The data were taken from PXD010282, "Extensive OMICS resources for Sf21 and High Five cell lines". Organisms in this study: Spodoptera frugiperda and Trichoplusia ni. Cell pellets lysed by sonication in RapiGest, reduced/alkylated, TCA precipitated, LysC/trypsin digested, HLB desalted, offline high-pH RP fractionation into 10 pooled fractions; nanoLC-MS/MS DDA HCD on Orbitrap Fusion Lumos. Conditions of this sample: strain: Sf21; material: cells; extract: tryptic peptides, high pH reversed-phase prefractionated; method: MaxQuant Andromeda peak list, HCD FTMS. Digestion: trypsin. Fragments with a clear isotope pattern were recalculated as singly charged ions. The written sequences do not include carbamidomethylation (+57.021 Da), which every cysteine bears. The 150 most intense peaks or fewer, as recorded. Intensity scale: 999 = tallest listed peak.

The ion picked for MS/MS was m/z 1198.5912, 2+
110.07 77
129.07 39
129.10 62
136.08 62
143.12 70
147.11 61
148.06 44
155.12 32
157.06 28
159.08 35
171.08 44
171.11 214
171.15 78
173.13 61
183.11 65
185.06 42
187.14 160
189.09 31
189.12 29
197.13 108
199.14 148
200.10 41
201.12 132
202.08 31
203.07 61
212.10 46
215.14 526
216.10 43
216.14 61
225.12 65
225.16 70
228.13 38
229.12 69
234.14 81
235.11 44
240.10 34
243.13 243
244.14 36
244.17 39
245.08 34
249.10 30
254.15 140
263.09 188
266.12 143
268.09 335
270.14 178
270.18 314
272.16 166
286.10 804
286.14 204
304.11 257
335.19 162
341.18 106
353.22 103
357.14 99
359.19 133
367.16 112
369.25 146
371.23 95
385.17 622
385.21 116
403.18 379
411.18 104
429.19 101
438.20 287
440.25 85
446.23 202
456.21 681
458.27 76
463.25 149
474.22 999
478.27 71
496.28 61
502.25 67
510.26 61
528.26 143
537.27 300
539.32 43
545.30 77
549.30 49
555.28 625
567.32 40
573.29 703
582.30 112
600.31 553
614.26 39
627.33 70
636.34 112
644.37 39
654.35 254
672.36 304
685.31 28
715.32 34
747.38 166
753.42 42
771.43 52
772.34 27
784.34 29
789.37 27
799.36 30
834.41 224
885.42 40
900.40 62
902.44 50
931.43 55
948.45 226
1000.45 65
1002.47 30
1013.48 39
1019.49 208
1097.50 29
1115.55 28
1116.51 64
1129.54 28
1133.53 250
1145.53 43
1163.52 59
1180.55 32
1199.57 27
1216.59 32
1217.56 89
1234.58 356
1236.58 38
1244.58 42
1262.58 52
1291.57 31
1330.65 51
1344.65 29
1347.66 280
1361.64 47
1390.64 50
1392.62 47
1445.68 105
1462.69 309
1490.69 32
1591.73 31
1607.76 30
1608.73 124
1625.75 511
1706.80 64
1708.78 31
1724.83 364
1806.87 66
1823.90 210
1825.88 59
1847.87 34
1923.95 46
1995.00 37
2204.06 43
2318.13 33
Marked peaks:
474.22: b5
286.10: b3-H2O
573.29: b6
456.21: b5-H2O
555.28: b6-H2O
385.17: b4-H2O
600.31: y5
215.14: IT internal
1625.75: y14
403.18: b4
1724.83: y15
1234.58: y11
270.18: VAV internal
1462.69: y13
672.36: b7
1347.66: y12
304.11: b3
654.35: b7-H2O
1133.53: y10
948.45: y8
834.41: y7
171.11: VA internal
1823.90: y16
1019.49: y9
446.23: y4-NH3
747.38: y6
272.16: TVA internal
335.19: y3
187.14: IT-CO internal
463.25: y4
199.14: VV internal
369.25: VAVV internal
266.12: HQ internal
254.15: TVA-H2O internal
359.19: STVA internal
201.12: TV internal
1608.73: y14-NH3
582.30: y5-H2O
197.13: IT-H2O internal
1445.68: y13-NH3
371.23: TVAV internal
1217.56: y11-NH3
234.14: y2
171.15: VV-CO internal
110.07: immonium H
545.30: a6
143.12: VA-CO internal
229.12: DI internal
1806.87: y16-NH3
183.11: TV-H2O internal
1706.80: y15-H2O
1116.51: y10-NH3
129.10: y1-H2O
136.08: immonium Y
203.07: b2
147.11: y1
173.13: TV-CO internal
216.14: IT internal iso1
931.43: y8-NH3
771.43: b8
1330.65: y12-NH3
235.11: SF internal
171.08: ST-H2O internal
216.10: TN internal
185.06: b2-H2O
753.42: b8-H2O
644.37: a7
189.09: ST internal
202.08: NS internal
1002.47: y9-NH3
1607.76: y14-H2O
Potential peptides:
1. DSTVAVVVYDITNANSFHQTSK 99%
PTMs: none | Theoretical neutral mass: 2395.1656 Da | Bonds covered: 20 of 21 | Observed mass: 2395.168 Da